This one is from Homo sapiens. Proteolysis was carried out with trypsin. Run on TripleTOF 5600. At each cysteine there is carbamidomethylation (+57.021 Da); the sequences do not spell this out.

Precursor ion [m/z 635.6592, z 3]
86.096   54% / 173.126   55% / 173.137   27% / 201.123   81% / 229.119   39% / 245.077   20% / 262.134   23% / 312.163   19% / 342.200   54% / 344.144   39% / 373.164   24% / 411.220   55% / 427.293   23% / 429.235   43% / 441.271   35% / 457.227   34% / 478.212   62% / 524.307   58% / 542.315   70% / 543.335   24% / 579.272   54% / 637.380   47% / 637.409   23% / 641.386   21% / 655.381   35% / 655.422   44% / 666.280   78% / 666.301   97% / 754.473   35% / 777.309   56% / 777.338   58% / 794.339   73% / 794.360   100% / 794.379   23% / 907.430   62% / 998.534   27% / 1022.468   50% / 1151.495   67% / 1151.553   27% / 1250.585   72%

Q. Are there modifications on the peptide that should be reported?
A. No, none to report.

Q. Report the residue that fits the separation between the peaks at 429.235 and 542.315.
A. A gap of 113.080 fits leucine or isoleucine (L/I), residue mass 113.084.

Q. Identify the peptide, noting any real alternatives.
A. TVLDLIVEDLQSTSEDK [99%]

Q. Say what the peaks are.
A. 86.096 imm L/I | 173.126 a2 | 201.123 b2 | 229.119 internal LD | 245.077 internal ED | 342.200 internal LDL | 344.144 internal VED | 411.220 b4-H2O | 429.235 b4 | 441.271 internal VLDL | 457.227 internal IVED | 478.212 y4 | 524.307 b5-H2O | 542.315 b5 | 579.272 y5 | 637.380 b6-H2O | 666.301 y6 | 754.473 b7 | 777.338 y7-NH3 | 794.360 y7 | 907.430 y8 | 998.534 b9 | 1022.468 y9 | 1151.495 y10 | 1250.585 y11

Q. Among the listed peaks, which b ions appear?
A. b2, b4, b5, b7 and b9.